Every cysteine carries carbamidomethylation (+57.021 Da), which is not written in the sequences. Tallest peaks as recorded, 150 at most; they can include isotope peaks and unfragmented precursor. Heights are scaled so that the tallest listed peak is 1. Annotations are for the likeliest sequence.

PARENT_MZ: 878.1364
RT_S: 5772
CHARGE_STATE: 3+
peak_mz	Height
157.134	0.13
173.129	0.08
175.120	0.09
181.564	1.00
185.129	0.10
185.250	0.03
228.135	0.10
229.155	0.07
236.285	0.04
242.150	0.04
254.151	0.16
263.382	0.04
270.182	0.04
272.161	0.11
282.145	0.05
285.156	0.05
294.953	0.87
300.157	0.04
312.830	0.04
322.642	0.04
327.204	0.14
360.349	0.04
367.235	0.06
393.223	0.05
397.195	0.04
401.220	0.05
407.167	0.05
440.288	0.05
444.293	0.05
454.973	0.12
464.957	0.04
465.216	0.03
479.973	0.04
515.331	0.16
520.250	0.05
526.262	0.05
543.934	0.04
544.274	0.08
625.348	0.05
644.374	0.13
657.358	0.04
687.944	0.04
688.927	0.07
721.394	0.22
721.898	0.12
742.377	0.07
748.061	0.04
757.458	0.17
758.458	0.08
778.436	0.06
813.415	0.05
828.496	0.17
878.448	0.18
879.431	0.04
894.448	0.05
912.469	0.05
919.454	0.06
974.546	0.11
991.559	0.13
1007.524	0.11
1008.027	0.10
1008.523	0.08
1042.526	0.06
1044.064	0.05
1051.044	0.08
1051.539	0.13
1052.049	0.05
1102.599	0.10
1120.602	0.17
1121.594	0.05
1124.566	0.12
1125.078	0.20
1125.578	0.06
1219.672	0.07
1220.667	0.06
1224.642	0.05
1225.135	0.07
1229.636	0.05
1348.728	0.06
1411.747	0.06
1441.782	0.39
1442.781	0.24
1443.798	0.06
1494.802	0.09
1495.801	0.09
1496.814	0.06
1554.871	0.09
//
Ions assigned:
| m/z | ion |
|---|---|
| 175.12 | y1 +R |
| 444.29 | y3 +VK[Acetyl] |
| 515.33 | y4 +A |
| 644.37 | y5 +E |
| 757.46 | y6 +L |
| 828.50 | y7 +A |
| 991.56 | y8 +Y |
| 1120.60 | y9 +E |
| 1219.67 | y10 +V |
| 1494.80 | y12 +FQ |
| 1007.52 | y17^2+ |
| 1051.04 | y18^2+ +S |
| 1124.57 | y19^2+ +F |
| 1224.64 | y21^2+ +SI |
| 185.13 | b2 +AL |
| 272.16 | b3 +S |
| 1229.64 | b22^2+ |
| 1102.60 | y9-18 |
| 1042.53 | y18-17^2+ |
| 254.15 | b3-18 |
| 367.24 | b4-18 |
| 813.42 | b8-18 |
| 157.13 | a2 |
| 282.15 | int. EAV-18 |
| 300.16 | int. EAV |
| 407.17 | int. PDGH |
| 520.25 | int. PDGHI |
| 758.46 | y6 M+1 |
| 1008.03 | y17^2+ M+1 |
| 1008.52 | y17^2+ M+2 |
| 1051.54 | y18^2+ M+1 |
| 1052.05 | y18^2+ M+2 |
| 1220.67 | y10 M+1 |
| 1225.14 | y21^2+ M+1 |
| 1495.80 | y12 M+1 |
| 1496.81 | y12 M+2 |
Leading candidate: ALSIFSPDGHIFQVEYALEAVK[Acetyl]R
Posterior probability: 0.99
Modifications: acetylation on K22 | Formula: C122H186N30O35 | Backbone bonds with an ion: 15 of 22 | Source protein: Proteasome subunit alpha type-4 (PRE6, P40303) | Location: 7-29 | Protein's organism: Saccharomyces cerevisiae | Observed mass: 2631.387 Da | Order not shown by the fragments: A1-L2, P7-I11, F12-Q13, V21-K22

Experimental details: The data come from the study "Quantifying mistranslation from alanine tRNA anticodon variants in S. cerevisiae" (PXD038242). The sample material stems from Saccharomyces cerevisiae. Conditions of this sample: material: cells; medium: medium lacking leucine and uracil. The peptides come from proteins digested with trypsin. Instrument = Orbitrap Eclipse; fragmentation = HCD.